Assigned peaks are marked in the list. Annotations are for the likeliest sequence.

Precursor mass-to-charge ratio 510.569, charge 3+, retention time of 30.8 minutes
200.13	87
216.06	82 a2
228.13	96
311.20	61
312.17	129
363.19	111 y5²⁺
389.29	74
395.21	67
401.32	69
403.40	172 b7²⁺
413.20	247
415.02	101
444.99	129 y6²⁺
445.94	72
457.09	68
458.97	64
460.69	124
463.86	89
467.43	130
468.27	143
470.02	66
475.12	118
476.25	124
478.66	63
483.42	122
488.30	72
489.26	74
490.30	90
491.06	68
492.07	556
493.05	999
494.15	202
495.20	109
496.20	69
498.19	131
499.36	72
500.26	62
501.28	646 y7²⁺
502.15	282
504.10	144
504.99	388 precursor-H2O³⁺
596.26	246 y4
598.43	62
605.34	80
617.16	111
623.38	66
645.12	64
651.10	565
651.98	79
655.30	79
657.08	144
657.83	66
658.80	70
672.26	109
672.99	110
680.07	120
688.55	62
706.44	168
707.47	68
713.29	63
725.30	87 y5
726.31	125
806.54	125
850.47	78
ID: SRLGDLYEEEM[Dioxidation]R
Chance of being right: 30%
Also possible: another sequence or form (70%)
Neutral mass: 1528.685 Da

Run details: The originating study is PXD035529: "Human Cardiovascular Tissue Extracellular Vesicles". Sample details: organism: Homo sapiens; material: aortic valve tissue extracellular vesicles. Cleaved with trypsin. Data were collected with CID fragmentation on Orbitrap Fusion Lumos. Fragment masses are of low resolution, good to about 0.5 m/z.